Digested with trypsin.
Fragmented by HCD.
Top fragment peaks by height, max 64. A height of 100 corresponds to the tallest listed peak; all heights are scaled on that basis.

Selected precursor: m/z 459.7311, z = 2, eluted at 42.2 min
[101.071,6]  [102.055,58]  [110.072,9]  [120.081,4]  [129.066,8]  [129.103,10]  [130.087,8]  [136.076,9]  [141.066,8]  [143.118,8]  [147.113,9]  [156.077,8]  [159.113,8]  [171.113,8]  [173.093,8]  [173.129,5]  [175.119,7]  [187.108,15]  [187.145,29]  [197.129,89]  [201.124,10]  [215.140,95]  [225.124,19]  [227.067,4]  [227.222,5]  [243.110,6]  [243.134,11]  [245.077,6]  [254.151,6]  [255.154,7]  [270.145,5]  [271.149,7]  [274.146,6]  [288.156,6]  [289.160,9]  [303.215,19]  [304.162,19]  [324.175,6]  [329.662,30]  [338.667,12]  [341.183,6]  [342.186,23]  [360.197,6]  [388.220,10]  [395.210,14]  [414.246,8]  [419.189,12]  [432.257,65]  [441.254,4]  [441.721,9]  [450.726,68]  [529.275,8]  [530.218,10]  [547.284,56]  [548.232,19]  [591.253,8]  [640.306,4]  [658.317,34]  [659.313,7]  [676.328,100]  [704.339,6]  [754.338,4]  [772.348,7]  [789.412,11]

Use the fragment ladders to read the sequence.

The precursor is at m/z 459.7311, its charge is 2+, and its neutral mass is 917.448 Da.

y fragments, read from the C-terminus, starting with one water and one proton (19.018):
y1 147.113: +128.095 = K
y2 303.215: +156.102 = R
y3 432.257: +129.042 = E
y4 547.284: +115.027 = D
y5 676.328: +129.044 = E
y6 789.412: +113.084 = L/I
How far from the last y ion to MH+? 129.04 = E

b-ion ladder, read starting at the N-terminus, from a single proton (1.007):
b2 243.134: +242.127 = a gap (could be E + L/I, or K + N, in either order)
b? 772.348: +529.214 = residues left unassigned
The gap from the last b ion to the whole peptide (MH+, less water) is 128.10, which corresponds to K

The spectrum is assigned to ELEDERK, calculated mass 917.445 Da. These steps cannot tell L from I.

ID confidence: 99%
Ions assigned: a1 102.055, y1-H2O 129.103, y1-NH3 130.087, y1 147.113, a2 215.140, b2-H2O 225.124, ED-H2O internal 227.067, b2 243.134, ED internal 245.077, y4(2+) 274.146, y2 303.215, y5-H2O(2+) 329.662, y5(2+) 338.667, y6(2+) 395.210, y3-H2O 414.246, y3 432.257, prec-H2O(2+) 450.726, y4-H2O 529.275, EDER internal 530.218, y4 547.284, y5-H2O 658.317, y5 676.328, b6-H2O 754.338, b6 772.348, y6 789.412